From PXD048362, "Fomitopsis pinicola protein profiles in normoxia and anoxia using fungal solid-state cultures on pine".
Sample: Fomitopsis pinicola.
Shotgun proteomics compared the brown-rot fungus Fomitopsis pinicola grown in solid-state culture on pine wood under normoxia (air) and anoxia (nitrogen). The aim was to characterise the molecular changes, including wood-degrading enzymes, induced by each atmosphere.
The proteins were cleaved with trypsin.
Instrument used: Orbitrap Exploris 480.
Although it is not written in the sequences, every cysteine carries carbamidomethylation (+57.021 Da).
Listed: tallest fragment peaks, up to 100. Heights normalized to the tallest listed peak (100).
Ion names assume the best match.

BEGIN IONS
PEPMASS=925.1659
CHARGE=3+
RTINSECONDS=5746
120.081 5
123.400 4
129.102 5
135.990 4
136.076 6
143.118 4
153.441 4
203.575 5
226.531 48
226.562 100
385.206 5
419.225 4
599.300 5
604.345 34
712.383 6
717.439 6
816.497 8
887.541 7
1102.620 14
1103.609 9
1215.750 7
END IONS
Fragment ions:
120.081	imm. F
129.102	y(1)-H2O
143.118	a(2)
385.206	AEAL internal
604.345	y(6)
712.383	b(7)
717.439	y(7)
816.497	y(8)
887.541	y(9)
1102.620	y(11)
Interpretation: VAEALEVGM(ox)VGTNTGLISQAVIPFGGVK, probability 60%